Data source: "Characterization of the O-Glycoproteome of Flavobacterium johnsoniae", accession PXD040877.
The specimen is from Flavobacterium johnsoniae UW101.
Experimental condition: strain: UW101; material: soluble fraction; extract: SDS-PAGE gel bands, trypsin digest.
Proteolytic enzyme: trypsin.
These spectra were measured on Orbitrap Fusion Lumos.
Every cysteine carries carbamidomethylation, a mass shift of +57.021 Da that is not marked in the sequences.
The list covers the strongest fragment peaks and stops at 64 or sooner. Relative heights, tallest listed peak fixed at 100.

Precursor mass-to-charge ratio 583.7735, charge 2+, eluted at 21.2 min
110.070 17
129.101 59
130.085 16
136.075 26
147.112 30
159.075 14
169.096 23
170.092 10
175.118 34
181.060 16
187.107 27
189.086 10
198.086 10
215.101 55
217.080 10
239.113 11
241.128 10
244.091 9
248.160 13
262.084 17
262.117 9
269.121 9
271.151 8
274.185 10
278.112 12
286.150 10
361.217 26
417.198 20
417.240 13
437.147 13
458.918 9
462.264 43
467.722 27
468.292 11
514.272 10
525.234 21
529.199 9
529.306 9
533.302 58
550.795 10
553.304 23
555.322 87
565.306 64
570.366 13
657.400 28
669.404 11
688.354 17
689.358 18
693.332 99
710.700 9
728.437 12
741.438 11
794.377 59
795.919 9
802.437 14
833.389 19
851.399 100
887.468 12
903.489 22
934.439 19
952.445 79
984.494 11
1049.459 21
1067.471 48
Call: VDTGTCATSVR
P(correct): 0.99
Other possibilities: none
Modifications: only the fixed ones
Molecular formula: C45H79N15O19S
Theoretical neutral mass: 1165.5397 Da
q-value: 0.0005
From protein: Thiol peroxidase (tpx, A5FI25)
Protein positions: 55-65
Termini: one end was not made by the enzyme
Fragment assignments: 159.075: int(TG) | 175.118: y1 | 187.107: a2 | 189.086: int(TS) | 215.101: b2 | 217.080: int(DT) | 262.084: int(TC) | 274.185: y2 | 361.217: y3 | 417.198: y8-H2O++ | 462.264: y4 | 467.722: y9-H2O++ | 525.234: y10-H2O++ | 533.302: y5 | 693.332: y6 | 794.377: y7 | 833.389: y8-H2O | 851.399: y8 | 934.439: y9-H2O | 952.445: y9 | 1049.459: y10-H2O | 1067.471: y10